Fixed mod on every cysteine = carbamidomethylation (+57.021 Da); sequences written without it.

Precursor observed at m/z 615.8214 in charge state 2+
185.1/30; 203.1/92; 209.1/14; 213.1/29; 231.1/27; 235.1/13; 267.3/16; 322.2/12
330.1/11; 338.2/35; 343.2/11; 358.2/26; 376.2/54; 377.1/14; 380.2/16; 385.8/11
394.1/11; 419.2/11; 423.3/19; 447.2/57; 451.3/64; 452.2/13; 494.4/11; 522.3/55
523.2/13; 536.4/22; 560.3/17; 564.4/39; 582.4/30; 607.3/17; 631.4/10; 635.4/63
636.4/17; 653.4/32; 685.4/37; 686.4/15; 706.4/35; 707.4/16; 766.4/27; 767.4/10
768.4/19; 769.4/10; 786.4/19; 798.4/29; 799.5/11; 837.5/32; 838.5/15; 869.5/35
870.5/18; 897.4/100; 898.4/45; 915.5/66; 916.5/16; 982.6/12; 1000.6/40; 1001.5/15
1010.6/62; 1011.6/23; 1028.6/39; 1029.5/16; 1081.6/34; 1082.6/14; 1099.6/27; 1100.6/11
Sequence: ETYALAHELAL
Estimated probability: 99%
PTMs: none
Formula: C56H87N13O18
Theoretical neutral mass: 1229.6292 Da
Precursor error: -0.8 ppm
Bond coverage: 9 of 10
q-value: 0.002
Cleavage: one end was not made by the enzyme
Assigned peaks:
185.1/30 <y2-H2O>; 203.1/92 <a2 or y2>; 209.1/14 <unknown>; 213.1/29 <b2-H2O>; 231.1/27 <b2>; 235.1/13 <unknown>; 267.3/16 <unknown>; 322.2/12 <unknown>
330.1/11 <unknown>; 338.2/35 <unknown>; 343.2/11 <unknown>; 358.2/26 <unknown>; 376.2/54 <b3-H2O>; 377.1/14 <b3-H2O 13C>; 380.2/16 <unknown>; 385.8/11 <unknown>
394.1/11 <b3>; 419.2/11 <unknown>; 423.3/19 <unknown>; 447.2/57 <b4-H2O>; 451.3/64 <unknown>; 452.2/13 <unknown>; 494.4/11 <unknown>; 522.3/55 <unknown>
523.2/13 <unknown>; 536.4/22 <unknown>; 560.3/17 <b5-H2O>; 564.4/39 <unknown>; 582.4/30 <y5>; 607.3/17 <unknown>; 631.4/10 <b6-H2O>; 635.4/63 <unknown>
636.4/17 <unknown>; 653.4/32 <y6>; 685.4/37 <unknown>; 686.4/15 <unknown>; 706.4/35 <unknown>; 707.4/16 <unknown>; 766.4/27 <y7>; 767.4/10 <y7 13C>
768.4/19 <b7-H2O>; 769.4/10 <b7-H2O 13C>; 786.4/19 <b7>; 798.4/29 <unknown>; 799.5/11 <unknown>; 837.5/32 <y8>; 838.5/15 <y8 13C>; 869.5/35 <unknown>
870.5/18 <unknown>; 897.4/100 <b8-H2O>; 898.4/45 <b8-H2O 13C>; 915.5/66 <b8>; 916.5/16 <b8 13C>; 982.6/12 <y9-H2O>; 1000.6/40 <y9>; 1001.5/15 <y9 13C>
1010.6/62 <b9-H2O>; 1011.6/23 <b9-H2O 13C>; 1028.6/39 <b9>; 1029.5/16 <b9 13C>; 1081.6/34 <b10-H2O>; 1082.6/14 <b10-H2O 13C>; 1099.6/27 <b10>; 1100.6/11 <b10 13C>

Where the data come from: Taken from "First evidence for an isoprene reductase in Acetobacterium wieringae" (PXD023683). Pooled cell aggregates bead-beaten, 30 kDa filter washed, FASP with DTT/iodoacetamide and trypsin; nanoLC C18 30 min gradient, Orbitrap Fusion Lumos positive ESI data-dependent acquisition, label-free. Proteins were cut into peptides with trypsin. The fragmentation method was HCD, and the measurements were made on Orbitrap Fusion Lumos. Low-resolution MS/MS; allow 0.5 m/z on fragment masses.